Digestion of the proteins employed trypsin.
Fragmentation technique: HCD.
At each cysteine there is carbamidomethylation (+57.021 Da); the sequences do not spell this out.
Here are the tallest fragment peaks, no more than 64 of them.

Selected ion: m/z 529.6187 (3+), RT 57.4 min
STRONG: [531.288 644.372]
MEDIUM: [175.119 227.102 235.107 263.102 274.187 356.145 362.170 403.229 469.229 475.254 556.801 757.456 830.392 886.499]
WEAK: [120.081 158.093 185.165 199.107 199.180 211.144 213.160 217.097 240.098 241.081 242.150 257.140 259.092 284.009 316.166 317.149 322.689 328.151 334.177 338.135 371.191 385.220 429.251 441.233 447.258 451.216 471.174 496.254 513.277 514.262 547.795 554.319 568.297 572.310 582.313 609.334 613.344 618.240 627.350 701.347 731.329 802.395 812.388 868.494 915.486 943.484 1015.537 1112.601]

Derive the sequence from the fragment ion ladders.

With a charge of 3+, the precursor at m/z 529.6187 amounts to 1585.834 Da as a neutral molecule.

Here is the y series, read from the C-terminus and starting from water plus a proton (19.018):
y1 175.119: +156.101 = R
y2 274.187: +99.068 = V
y3 403.229: +129.042 = E
y4 531.288: +128.059 = Q
y5 644.372: +113.084 = L/I
y6 757.456: +113.084 = L/I
y7 886.499: +129.043 = E
y8 1015.537: +129.038 = E
y9 1112.601: +97.064 = P
How far from the last y ion to MH+? 474.24 = unidentified residues

We read the b series from the N-terminus, starting from a proton (1.007):
b2 263.102: +262.095 = a gap that may be D + F, or M + M (this step gives no order)
b3 362.170: +99.068 = V
b4 475.254: +113.084 = L/I
b5 572.310: +97.056 = P
b6 701.347: +129.037 = E
b7 830.392: +129.045 = E
b8 943.484: +113.092 = L/I

That gives [gap 262.095]VLPEELLQEVR; these steps do not settle the rest. Any L could be I.

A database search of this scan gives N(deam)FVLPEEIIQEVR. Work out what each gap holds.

N(deam)F weighs 262.095, for the gap of 262.095.
Total: 1585.835 Da calculated, 1585.834 Da from the precursor.

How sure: 99%
Labelled peaks:
mz,ion
175.119,y1
274.187,y2
403.229,y3
531.288,y4
644.372,y5
322.689,y5++
757.456,y6
886.499,y7
1015.537,y8
1112.601,y9
556.801,y9++
613.344,y10++
263.102,b2
362.170,b3
475.254,b4
572.310,b5
701.347,b6
830.392,b7
943.484,b8
158.093,y1-NH3
385.220,y3-H2O
513.277,y4-H2O
514.262,y4-NH3
257.140,y4-H2O++
627.350,y5-NH3
868.494,y7-H2O
547.795,y9-H2O++
812.388,b7-H2O
235.107,a2
334.177,a3
447.258,a4
802.395,a7
915.486,a8
185.165,int. VL-CO
199.107,int. PE-CO
211.144,int. LP
213.160,int. VL
227.102,int. PE
241.081,int. EE-H2O
242.150,int. IQ
259.092,int. EE
338.135,int. PEE-H2O
356.145,int. PEE
371.191,int. IQE
469.229,int. LPEE
582.313,int. PEEII
120.081,imm F